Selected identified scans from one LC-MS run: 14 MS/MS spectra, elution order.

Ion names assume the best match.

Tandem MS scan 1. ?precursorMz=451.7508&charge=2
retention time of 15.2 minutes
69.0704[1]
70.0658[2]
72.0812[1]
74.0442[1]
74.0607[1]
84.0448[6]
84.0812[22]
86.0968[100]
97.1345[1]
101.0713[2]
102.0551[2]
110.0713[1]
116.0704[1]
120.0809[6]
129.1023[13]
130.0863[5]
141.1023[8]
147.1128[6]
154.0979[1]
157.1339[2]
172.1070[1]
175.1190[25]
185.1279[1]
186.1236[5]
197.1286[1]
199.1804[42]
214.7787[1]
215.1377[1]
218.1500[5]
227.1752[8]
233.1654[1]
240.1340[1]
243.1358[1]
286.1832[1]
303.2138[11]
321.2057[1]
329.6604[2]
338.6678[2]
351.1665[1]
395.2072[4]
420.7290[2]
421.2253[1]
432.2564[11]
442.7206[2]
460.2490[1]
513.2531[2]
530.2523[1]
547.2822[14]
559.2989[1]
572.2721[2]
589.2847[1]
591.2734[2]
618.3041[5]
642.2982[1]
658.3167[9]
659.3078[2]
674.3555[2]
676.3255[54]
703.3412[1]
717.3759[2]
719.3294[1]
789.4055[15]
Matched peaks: {"175.1190": "y1", "303.2138": "y2", "432.2564": "y3", "547.2822": "y4", "676.3255": "y5", "338.6678": "y5++", "789.4055": "y6", "395.2072": "y6++", "227.1752": "b2", "530.2523": "y4-NH3", "658.3167": "y5-H2O", "329.6604": "y5-H2O++", "199.1804": "a2", "215.1377": "IE-CO internal", "243.1358": "IE internal", "84.0448": "imm(E-H2O)", "84.0812": "imm(K-NH3)", "86.0968": "imm(L/I)", "102.0551": "imm(E)"}
Possible peptides:
#1 LIEDEKR: 99%
Precursor error: +0.2 ppm | Bond coverage: 6 of 6 | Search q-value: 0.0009

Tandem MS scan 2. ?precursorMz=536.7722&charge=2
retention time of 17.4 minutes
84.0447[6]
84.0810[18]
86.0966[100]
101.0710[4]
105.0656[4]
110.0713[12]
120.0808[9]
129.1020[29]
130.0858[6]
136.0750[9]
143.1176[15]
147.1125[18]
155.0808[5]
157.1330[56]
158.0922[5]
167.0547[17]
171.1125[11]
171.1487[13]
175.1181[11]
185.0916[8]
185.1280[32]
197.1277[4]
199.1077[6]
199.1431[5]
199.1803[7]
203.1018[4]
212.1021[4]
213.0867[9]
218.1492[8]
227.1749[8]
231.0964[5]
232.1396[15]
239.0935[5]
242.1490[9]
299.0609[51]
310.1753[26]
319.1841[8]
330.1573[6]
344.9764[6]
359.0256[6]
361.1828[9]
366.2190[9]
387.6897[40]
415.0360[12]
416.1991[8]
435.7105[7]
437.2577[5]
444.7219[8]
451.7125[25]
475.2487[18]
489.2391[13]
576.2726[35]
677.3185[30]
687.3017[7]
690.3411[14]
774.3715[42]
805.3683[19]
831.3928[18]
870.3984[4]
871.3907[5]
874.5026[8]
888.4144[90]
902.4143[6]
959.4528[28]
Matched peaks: {"175.1181": "y1", "232.1396": "y2", "361.1828": "y3", "489.2391": "y4", "576.2726": "y5", "677.3185": "y6", "774.3715": "y7", "387.6897": "y7++", "831.3928": "y8", "416.1991": "y8++", "888.4144": "y9", "959.4528": "y10", "185.1280": "b2", "242.1490": "b3", "158.0922": "y1-NH3", "330.1573": "y6-H2O++", "870.3984": "y9-H2O", "871.3907": "y9-NH3", "157.1330": "a2", "155.0808": "GP internal", "171.1125": "PT-CO internal", "199.1077": "PT internal", "212.1021": "GGP internal", "84.0447": "imm(E-H2O)", "86.0966": "imm(L/I)", "101.0710": "imm(Q)"}
Possible peptides:
#1 LAGGPTSQEGR: 99%
Precursor error: -1.0 ppm | Bond coverage: 10 of 10 | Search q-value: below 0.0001 | Protein: Soluble scavenger receptor cysteine-rich domain-containing protein SSC5D,Neurotrypsin (MEDL_49988, A0A8S3TVN9)

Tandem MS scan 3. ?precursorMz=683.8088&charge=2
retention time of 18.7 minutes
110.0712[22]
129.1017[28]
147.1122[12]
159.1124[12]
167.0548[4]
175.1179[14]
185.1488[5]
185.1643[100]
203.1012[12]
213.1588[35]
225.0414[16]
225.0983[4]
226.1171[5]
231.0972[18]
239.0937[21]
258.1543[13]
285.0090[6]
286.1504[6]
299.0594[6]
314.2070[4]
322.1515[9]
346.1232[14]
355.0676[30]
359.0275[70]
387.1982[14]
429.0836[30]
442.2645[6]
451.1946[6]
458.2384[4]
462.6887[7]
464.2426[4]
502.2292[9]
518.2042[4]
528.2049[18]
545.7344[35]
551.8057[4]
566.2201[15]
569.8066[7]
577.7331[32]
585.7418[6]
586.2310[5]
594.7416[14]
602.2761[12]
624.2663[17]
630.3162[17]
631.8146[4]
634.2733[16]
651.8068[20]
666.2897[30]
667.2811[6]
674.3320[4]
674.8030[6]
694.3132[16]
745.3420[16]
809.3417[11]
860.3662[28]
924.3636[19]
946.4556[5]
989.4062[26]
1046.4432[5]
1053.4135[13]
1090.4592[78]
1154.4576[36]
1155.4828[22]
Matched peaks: {"175.1179": "y1", "322.1515": "y2", "451.1946": "y3", "566.2201": "y4", "694.3132": "y5", "809.3417": "y6", "924.3636": "y7", "462.6887": "y7++", "1053.4135": "y8", "1154.4576": "y9", "577.7331": "y9++", "634.2733": "y10++", "213.1588": "b2", "314.2070": "b3", "258.1543": "y2-CH4SO", "387.1982": "y3-CH4SO", "630.3162": "y5-CH4SO", "745.3420": "y6-CH4SO", "860.3662": "y7-CH4SO", "989.4062": "y8-CH4SO", "518.2042": "y8-H2O++", "1090.4592": "y9-CH4SO", "545.7344": "y9-CH4SO++", "602.2761": "y10-CH4SO++", "185.1643": "a2", "651.8068": "prec-CH4SO++", "674.8030": "prec-H2O++", "346.1232": "TED internal"}
Possible peptides:
#1 VITEDDKDEM(ox)R: 99%
Precursor error: -3.8 ppm | Bond coverage: 10 of 10 | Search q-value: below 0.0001 | Protein: Major facilitator superfamily (MFS) profile domain-containing protein (MEDL_10382, A0A8S3QGH7)

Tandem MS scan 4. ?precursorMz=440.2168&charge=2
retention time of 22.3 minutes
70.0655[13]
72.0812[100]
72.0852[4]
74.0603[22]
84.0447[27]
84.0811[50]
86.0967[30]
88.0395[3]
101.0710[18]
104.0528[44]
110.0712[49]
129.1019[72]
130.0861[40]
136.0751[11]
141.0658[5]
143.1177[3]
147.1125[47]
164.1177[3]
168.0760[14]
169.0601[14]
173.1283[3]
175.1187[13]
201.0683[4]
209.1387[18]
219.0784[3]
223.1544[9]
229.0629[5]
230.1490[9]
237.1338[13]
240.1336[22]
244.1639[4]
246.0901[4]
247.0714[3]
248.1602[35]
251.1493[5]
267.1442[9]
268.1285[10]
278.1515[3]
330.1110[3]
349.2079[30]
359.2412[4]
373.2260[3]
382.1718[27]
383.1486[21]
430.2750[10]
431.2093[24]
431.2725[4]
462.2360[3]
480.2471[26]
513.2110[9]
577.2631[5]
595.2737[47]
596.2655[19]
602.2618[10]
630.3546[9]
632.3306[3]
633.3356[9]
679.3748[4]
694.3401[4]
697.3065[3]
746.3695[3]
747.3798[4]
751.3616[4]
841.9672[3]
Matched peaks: {"147.1125": "y1", "248.1602": "y2", "349.2079": "y3", "480.2471": "y4", "595.2737": "y5", "694.3401": "y6", "751.3616": "y7", "129.1019": "y1-H2O", "130.0861": "y1-NH3", "230.1490": "y2-H2O", "462.2360": "y4-H2O", "577.2631": "y5-H2O", "168.0760": "b2-H2O", "169.0601": "b2-NH3", "267.1442": "b3-H2O", "268.1285": "b3-NH3", "382.1718": "b4-H2O", "513.2110": "b5-H2O", "101.0710": "a1", "431.2093": "prec-H2O++", "72.0812": "imm(V)", "74.0603": "imm(T)", "84.0447": "imm(Q-NH3)", "84.0811": "imm(K-NH3)", "88.0395": "imm(D)", "104.0528": "imm(M)"}
Possible peptides:
#1 QGVDMTTK: 99%
Precursor error: +2.6 ppm | Bond coverage: 7 of 7 | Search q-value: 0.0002 | Protein: RAB10 (MEDL_33036, A0A8S3SSB2)

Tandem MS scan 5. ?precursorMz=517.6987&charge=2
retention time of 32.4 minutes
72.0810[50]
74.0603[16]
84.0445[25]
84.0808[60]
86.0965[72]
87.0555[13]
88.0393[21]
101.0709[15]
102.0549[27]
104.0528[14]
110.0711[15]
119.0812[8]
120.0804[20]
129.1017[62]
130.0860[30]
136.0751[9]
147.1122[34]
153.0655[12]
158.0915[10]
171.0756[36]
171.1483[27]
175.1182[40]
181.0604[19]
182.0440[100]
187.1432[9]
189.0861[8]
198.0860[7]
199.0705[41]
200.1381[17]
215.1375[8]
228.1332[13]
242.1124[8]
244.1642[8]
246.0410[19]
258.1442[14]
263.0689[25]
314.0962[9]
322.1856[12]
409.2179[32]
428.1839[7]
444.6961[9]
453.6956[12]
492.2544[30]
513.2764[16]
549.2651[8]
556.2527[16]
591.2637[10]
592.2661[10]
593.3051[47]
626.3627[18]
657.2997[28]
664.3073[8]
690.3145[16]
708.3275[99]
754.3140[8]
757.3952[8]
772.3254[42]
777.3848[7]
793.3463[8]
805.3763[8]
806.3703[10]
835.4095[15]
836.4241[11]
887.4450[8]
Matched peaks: {"175.1182": "y1", "322.1856": "y2", "409.2179": "y3", "556.2527": "y4", "657.2997": "y5", "772.3254": "y6", "263.0689": "b2", "158.0915": "y1-NH3", "492.2544": "y4-CH4SO", "593.3051": "y5-CH4SO", "708.3275": "y6-CH4SO", "754.3140": "y6-H2O", "199.0705": "b2-CH4SO", "314.0962": "b3-CH4SO", "88.0393": "a1", "74.0603": "imm(T)", "104.0528": "imm(M)", "120.0804": "imm(F)"}
Possible peptides:
#1 DM(ox)DTM(ox)SFR: 99%
Precursor error: -1.6 ppm | Bond coverage: 6 of 7 | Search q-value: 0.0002

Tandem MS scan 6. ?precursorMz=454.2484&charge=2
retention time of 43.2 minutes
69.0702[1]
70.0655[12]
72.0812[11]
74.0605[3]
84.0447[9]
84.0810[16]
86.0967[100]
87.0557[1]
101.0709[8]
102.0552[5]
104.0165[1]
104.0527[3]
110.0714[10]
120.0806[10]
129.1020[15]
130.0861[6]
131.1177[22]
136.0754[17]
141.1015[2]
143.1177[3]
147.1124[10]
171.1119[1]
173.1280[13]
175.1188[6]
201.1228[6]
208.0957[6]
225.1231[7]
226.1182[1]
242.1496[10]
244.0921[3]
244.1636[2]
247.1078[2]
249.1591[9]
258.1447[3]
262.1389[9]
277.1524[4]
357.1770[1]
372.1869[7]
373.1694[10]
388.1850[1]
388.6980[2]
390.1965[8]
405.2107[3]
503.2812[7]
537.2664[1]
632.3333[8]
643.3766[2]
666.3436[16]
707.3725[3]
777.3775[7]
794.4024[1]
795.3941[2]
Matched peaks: {"147.1124": "y1", "262.1389": "y2", "390.1965": "y3", "503.2812": "y4", "666.3436": "y5", "794.4024": "y6", "242.1496": "b2", "405.2107": "b3", "129.1020": "y1-H2O", "130.0861": "y1-NH3", "372.1869": "y3-H2O", "373.1694": "y3-NH3", "777.3775": "y6-NH3", "388.6980": "y6-H2O++", "225.1231": "b2-NH3", "388.1850": "b3-NH3", "244.0921": "QD internal", "249.1591": "YL-CO internal", "277.1524": "YL internal", "357.1770": "LQD internal", "84.0447": "imm(Q-NH3)", "84.0810": "imm(K-NH3)", "86.0967": "imm(L/I)", "101.0709": "imm(Q)", "136.0754": "imm(Y)"}
Possible peptides:
#1 LQYLQDK: 99%
Precursor error: +1.3 ppm | Bond coverage: 6 of 6 | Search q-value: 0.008 | Protein: Ras GTPase-activating-like protein IQGAP1,Ras GTPase-activating-like protein IQGAP3,Ras GTPase-activating-like protein IQGAP2 (MEDL_30399, A0A8S3S8P5)

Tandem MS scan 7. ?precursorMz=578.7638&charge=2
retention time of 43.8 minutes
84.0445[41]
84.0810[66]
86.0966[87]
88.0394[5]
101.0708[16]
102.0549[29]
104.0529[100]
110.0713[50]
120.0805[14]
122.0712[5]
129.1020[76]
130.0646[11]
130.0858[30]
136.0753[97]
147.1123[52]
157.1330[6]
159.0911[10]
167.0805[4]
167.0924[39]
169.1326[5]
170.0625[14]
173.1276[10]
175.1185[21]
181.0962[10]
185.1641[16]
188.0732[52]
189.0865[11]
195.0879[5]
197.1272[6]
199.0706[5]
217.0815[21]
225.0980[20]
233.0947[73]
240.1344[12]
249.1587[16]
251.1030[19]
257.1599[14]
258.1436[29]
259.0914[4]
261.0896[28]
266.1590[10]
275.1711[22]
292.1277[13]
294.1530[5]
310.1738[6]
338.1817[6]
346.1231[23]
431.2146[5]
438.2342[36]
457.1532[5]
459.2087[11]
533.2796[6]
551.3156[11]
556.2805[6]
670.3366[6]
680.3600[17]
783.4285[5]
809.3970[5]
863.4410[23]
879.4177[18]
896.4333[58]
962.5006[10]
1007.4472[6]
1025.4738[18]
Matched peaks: {"147.1123": "y1", "275.1711": "y2", "438.2342": "y3", "551.3156": "y4", "680.3600": "y5", "809.3970": "y6", "896.4333": "y7", "1025.4738": "y8", "261.0896": "b2", "129.1020": "y1-H2O", "130.0858": "y1-NH3", "257.1599": "y2-H2O", "258.1436": "y2-NH3", "233.0947": "a2", "189.0865": "ES-CO internal", "199.0706": "ES-H2O internal", "217.0815": "ES internal", "259.0914": "EE internal", "292.1277": "YQ internal", "346.1231": "ESE internal", "459.2087": "SEEL internal", "84.0445": "imm(E-H2O)", "84.0810": "imm(K-NH3)", "86.0966": "imm(L/I)", "101.0708": "imm(Q)", "102.0549": "imm(E)", "104.0529": "imm(M)", "136.0753": "imm(Y)"}
Possible peptides:
#1 MESEELYQK: 99%
Precursor error: +1.1 ppm | Bond coverage: 8 of 8 | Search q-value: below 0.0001 | Protein: Large ribosomal subunit protein mL40 (MEDL_14018, A0A8S3QUU8)

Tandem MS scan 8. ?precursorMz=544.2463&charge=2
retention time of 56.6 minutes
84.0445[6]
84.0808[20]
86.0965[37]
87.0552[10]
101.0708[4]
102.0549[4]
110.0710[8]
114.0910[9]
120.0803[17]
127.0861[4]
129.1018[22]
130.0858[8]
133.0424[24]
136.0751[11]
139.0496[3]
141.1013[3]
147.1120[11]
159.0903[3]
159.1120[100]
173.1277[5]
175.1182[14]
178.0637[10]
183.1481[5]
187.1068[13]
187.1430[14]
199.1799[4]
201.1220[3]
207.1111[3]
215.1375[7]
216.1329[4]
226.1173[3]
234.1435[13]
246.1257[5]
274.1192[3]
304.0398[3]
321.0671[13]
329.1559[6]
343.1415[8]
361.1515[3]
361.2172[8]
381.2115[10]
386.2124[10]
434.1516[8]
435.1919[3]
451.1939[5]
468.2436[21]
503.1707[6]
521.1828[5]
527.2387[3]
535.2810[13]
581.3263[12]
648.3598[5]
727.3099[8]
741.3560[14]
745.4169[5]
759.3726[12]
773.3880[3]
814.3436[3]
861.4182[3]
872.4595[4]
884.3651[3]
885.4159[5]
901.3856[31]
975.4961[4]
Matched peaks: {"147.1120": "y1", "234.1435": "y2", "381.2115": "y3", "468.2436": "y4", "581.3263": "y5", "741.3560": "y6", "901.3856": "y7", "451.1939": "y7++", "187.1068": "b2", "129.1018": "y1-H2O", "130.0858": "y1-NH3", "216.1329": "y2-H2O", "884.3651": "y7-NH3", "159.1120": "a2", "173.1277": "LS-CO internal", "201.1220": "LS internal", "246.1257": "C(cam)L-CO internal", "274.1192": "C(cam)L internal", "321.0671": "C(cam)C(cam) internal", "343.1415": "C(cam)LS-H2O internal", "361.1515": "C(cam)LS internal", "434.1516": "C(cam)C(cam)L internal", "521.1828": "C(cam)C(cam)LS internal", "84.0808": "imm(K-NH3)", "86.0965": "imm(L/I)", "120.0803": "imm(F)", "133.0424": "imm(C(cam))"}
Possible peptides:
#1 SVC(cam)C(cam)LSFSK: 90%
Precursor error: -5.3 ppm | Bond coverage: 7 of 8 | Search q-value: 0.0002 | Protein: EML1_2 (MEDL_64875, A0A8S3VAL6)

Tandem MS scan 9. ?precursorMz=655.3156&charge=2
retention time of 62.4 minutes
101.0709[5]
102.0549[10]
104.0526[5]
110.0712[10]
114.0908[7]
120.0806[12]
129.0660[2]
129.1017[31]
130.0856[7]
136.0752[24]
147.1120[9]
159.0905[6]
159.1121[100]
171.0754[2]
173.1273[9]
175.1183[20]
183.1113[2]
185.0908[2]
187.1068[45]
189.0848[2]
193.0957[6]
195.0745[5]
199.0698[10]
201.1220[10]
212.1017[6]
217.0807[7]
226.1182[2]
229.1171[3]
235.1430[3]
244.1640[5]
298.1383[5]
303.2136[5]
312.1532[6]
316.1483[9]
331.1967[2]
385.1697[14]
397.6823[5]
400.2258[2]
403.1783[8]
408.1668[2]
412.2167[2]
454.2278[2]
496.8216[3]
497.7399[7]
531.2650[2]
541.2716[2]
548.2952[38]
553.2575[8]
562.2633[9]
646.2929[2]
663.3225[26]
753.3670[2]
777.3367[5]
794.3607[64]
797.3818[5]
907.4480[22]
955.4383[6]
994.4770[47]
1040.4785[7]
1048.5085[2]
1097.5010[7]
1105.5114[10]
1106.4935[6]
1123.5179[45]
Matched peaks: {"175.1183": "y1", "303.2136": "y2", "548.2952": "y4", "663.3225": "y5", "794.3607": "y6", "397.6823": "y6++", "907.4480": "y7", "454.2278": "y7++", "994.4770": "y8", "497.7399": "y8++", "1123.5179": "y9", "562.2633": "y9++", "187.1068": "b2", "316.1483": "b3", "403.1783": "b4", "400.2258": "y3-NH3", "531.2650": "y4-NH3", "646.2929": "y5-NH3", "777.3367": "y6-NH3", "1105.5114": "y9-H2O", "1106.4935": "y9-NH3", "553.2575": "y9-H2O++", "298.1383": "b3-H2O", "385.1697": "b4-H2O", "159.1121": "a2", "173.1273": "SI-CO internal", "183.1113": "SI-H2O internal", "189.0848": "ES-CO internal", "199.0698": "ES-H2O internal", "201.1220": "SI internal", "217.0807": "ES internal", "229.1171": "VE internal", "102.0549": "imm(E)", "104.0526": "imm(M)"}
Possible peptides:
#1 SVESIMDMNKR: 99%
Precursor error: +0.0 ppm | Bond coverage: 8 of 10 | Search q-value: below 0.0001 | Protein: DLG1 (MEDL_20733, A0A8S3RHZ5)

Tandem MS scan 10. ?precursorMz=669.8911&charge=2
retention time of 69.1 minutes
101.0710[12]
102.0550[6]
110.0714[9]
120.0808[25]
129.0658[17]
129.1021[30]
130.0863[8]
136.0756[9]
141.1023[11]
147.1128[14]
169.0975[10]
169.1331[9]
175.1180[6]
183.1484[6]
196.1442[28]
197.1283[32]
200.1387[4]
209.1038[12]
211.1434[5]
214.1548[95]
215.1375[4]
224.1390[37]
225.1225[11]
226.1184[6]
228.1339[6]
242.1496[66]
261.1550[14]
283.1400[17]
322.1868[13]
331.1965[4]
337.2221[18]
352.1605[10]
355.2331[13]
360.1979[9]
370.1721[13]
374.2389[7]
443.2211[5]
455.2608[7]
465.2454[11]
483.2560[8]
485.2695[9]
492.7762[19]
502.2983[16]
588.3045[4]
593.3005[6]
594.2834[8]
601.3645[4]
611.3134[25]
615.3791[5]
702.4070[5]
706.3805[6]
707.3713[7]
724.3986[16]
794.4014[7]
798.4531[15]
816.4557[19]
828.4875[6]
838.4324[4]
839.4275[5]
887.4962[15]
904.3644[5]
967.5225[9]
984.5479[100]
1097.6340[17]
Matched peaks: {"147.1128": "y1", "261.1550": "y2", "374.2389": "y3", "502.2983": "y4", "615.3791": "y5", "702.4070": "y6", "816.4557": "y7", "887.4962": "y8", "984.5479": "y9", "492.7762": "y9++", "1097.6340": "y10", "242.1496": "b2", "355.2331": "b3", "724.3986": "b7", "129.1021": "y1-H2O", "130.0863": "y1-NH3", "485.2695": "y4-NH3", "798.4531": "y7-H2O", "967.5225": "y9-NH3", "224.1390": "b2-H2O", "225.1225": "b2-NH3", "337.2221": "b3-H2O", "706.3805": "b7-H2O", "707.3713": "b7-NH3", "101.0710": "a1", "214.1548": "a2", "141.1023": "PA-CO internal", "169.0975": "PA internal", "183.1484": "IP-CO internal", "200.1387": "IN-CO internal", "211.1434": "IP internal", "228.1339": "IN internal", "283.1400": "PAN internal", "370.1721": "PANS internal", "443.2211": "NSIQ internal", "483.2560": "PANSI internal", "611.3134": "PANSIQ internal"}
Possible peptides:
#1 QIIPANSIQINK: 99%
Precursor error: +0.7 ppm | Bond coverage: 10 of 11 | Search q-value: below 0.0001 | Protein: non-specific protein-tyrosine kinase (MEDL_1664, A0A8S3PQR1)

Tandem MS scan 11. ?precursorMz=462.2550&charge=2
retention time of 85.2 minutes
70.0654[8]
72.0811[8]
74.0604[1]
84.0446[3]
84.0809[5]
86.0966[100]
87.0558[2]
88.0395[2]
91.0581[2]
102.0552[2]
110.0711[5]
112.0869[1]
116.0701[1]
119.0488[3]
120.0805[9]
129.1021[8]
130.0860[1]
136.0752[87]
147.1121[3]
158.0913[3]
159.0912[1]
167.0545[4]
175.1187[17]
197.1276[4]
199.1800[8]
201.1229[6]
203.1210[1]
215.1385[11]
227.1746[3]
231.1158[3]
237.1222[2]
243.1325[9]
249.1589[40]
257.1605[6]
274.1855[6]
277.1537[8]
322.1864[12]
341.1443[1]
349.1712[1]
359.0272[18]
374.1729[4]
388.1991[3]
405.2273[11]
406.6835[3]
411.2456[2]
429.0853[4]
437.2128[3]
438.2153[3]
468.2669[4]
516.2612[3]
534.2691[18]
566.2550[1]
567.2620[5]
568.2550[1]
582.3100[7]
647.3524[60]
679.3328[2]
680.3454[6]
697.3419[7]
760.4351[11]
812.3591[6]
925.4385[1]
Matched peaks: {"175.1187": "y1", "274.1855": "y2", "405.2273": "y3", "534.2691": "y4", "647.3524": "y5", "760.4351": "y6", "277.1537": "b2", "158.0913": "y1-NH3", "257.1605": "y2-NH3", "388.1991": "y3-NH3", "516.2612": "y4-H2O", "249.1589": "a2", "199.1800": "LL-CO internal", "203.1210": "MV-CO internal", "215.1385": "LE-CO internal", "227.1746": "LL internal", "231.1158": "MV internal", "243.1325": "LE internal", "374.1729": "LEM internal", "72.0811": "imm(V)", "84.0446": "imm(E-H2O)", "86.0966": "imm(L/I)", "102.0552": "imm(E)", "112.0869": "imm(R-NH3)", "136.0752": "imm(Y)"}
Possible peptides:
#1 YLLEMVR: 99%
Precursor error: +0.9 ppm | Bond coverage: 6 of 6 | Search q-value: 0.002 | Protein: Vitellogenin (MEDL_8662, A0A8S3QDI8)

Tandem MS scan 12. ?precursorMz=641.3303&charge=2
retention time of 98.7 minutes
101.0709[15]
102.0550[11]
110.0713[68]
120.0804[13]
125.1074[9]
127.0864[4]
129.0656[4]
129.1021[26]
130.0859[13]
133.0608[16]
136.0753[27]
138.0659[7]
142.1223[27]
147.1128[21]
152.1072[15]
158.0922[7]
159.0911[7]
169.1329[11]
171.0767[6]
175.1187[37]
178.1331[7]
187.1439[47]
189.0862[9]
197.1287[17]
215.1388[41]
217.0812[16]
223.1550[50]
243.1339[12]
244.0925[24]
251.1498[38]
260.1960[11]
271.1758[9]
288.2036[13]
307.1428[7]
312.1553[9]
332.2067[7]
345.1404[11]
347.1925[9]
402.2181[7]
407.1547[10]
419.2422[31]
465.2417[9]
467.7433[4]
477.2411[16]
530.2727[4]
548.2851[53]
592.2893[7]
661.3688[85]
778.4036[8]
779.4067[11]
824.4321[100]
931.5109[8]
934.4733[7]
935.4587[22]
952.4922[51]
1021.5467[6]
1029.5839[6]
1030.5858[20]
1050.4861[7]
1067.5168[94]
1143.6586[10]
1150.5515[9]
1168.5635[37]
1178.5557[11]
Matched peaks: {"175.1187": "y1", "288.2036": "y2", "419.2422": "y3", "548.2851": "y4", "661.3688": "y5", "824.4321": "y6", "952.4922": "y7", "1067.5168": "y8", "1168.5635": "y9", "215.1388": "b2", "158.0922": "y1-NH3", "271.1758": "y2-NH3", "402.2181": "y3-NH3", "530.2727": "y4-H2O", "934.4733": "y7-H2O", "935.4587": "y7-NH3", "467.7433": "y7-H2O++", "1050.4861": "y8-NH3", "1150.5515": "y9-H2O", "197.1287": "b2-H2O", "312.1553": "b3-H2O", "187.1439": "a2", "189.0862": "TD-CO internal", "217.0812": "TD internal", "243.1339": "LE internal", "244.0925": "DQ internal", "345.1404": "TDQ internal", "407.1547": "DQY internal", "101.0709": "imm(Q)", "102.0550": "imm(E)", "136.0753": "imm(Y)"}
Possible peptides:
#1 LTDQYLEMLR: 99%
Precursor error: +2.0 ppm | Bond coverage: 9 of 9 | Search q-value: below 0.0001

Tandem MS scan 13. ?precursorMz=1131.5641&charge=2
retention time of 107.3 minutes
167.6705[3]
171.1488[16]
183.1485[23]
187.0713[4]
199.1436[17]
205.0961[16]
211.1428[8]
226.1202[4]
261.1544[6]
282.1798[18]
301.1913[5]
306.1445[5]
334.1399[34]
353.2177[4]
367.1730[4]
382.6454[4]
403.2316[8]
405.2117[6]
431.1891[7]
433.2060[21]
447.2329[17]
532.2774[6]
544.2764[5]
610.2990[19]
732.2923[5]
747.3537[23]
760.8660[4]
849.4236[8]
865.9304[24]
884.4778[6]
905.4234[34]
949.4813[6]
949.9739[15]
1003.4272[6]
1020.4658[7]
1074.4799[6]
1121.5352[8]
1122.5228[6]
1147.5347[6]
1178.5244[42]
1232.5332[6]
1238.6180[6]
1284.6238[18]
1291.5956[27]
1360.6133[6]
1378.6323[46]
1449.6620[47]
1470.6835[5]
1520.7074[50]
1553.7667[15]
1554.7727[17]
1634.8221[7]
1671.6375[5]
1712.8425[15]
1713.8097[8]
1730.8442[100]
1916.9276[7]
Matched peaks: {"261.1544": "y2", "447.2329": "y3", "610.2990": "y4", "747.3537": "y5", "905.4234": "y7", "1020.4658": "y8", "1178.5244": "y10", "1291.5956": "y11", "1378.6323": "y12", "1449.6620": "y13", "1520.7074": "y14", "760.8660": "y14++", "1730.8442": "y16", "865.9304": "y16++", "1916.9276": "y18", "199.1436": "b2", "403.2316": "b4", "532.2774": "b5", "884.4778": "b9", "1003.4272": "y8-NH3", "1360.6133": "y12-H2O", "1712.8425": "y16-H2O", "1713.8097": "y16-NH3", "949.9739": "y18-H2O++", "1634.8221": "b17-H2O", "171.1488": "a2", "183.1485": "PI-CO internal", "187.0713": "GE internal", "205.0961": "FG internal", "211.1428": "PI internal", "282.1798": "PIA internal", "334.1399": "FGE internal", "353.2177": "PIAA internal", "431.1891": "FGEP internal", "433.2060": "VFGE internal"}
Possible peptides:
#1 VVFGEPIAASLGTDGTHYWNK: 99%
Precursor error: +0.9 ppm | Bond coverage: 15 of 20 | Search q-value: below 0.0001

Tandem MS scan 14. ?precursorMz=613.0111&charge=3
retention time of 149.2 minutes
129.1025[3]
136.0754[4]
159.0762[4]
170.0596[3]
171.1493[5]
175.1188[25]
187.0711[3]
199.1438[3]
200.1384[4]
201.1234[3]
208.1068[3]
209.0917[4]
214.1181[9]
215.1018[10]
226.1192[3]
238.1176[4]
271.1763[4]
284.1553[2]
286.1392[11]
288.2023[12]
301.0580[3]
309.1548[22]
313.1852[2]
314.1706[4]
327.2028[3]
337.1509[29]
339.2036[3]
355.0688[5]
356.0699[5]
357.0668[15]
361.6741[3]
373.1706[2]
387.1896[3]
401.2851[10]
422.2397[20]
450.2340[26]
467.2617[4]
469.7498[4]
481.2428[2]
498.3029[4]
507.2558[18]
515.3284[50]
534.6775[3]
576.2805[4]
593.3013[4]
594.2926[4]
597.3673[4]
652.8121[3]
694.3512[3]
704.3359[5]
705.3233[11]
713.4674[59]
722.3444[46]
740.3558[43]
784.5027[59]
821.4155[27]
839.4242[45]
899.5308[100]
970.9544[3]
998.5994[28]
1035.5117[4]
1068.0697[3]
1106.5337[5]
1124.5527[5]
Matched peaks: {"175.1188": "y1", "288.2023": "y2", "401.2851": "y3", "515.3284": "y4", "713.4674": "y6", "784.5027": "y7", "899.5308": "y8", "998.5994": "y9", "226.1192": "b2", "467.2617": "b5", "740.3558": "b8", "839.4242": "b9", "1124.5527": "b12", "271.1763": "y2-NH3", "498.3029": "y4-NH3", "597.3673": "y5-NH3", "208.1068": "b2-H2O", "209.0917": "b2-NH3", "337.1509": "b4-NH3", "450.2340": "b5-NH3", "507.2558": "b6-NH3", "593.3013": "b7-H2O", "594.2926": "b7-NH3", "722.3444": "b8-H2O", "821.4155": "b9-H2O", "1035.5117": "b11-H2O", "159.0762": "DA-CO internal", "171.1493": "VV-CO internal", "187.0711": "DA internal", "199.1438": "VV internal", "214.1181": "VN internal", "215.1018": "VD internal", "286.1392": "VDA internal", "313.1852": "VVN internal", "314.1706": "VVD internal", "327.2028": "VNL internal", "339.2036": "PGAI internal", "373.1706": "GSEV internal", "387.1896": "IGSE internal"}
Possible peptides:
#1 QPGAIGSEVVDAVVNLIR: 99%
Precursor error: +0.5 ppm | Bond coverage: 11 of 17 | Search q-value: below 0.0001

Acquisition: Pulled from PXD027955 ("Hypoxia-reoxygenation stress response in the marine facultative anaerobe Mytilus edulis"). The sample is from Mytilus edulis. Experimental condition: material: digestive gland mitochondria; extract: phosphoprotein enrichment; treatment: hypoxia-reoxygenation (10 min anoxia, 15 min reoxygenation). Protein cleavage by trypsin. Tandem mass spectra were obtained on Q Exactive.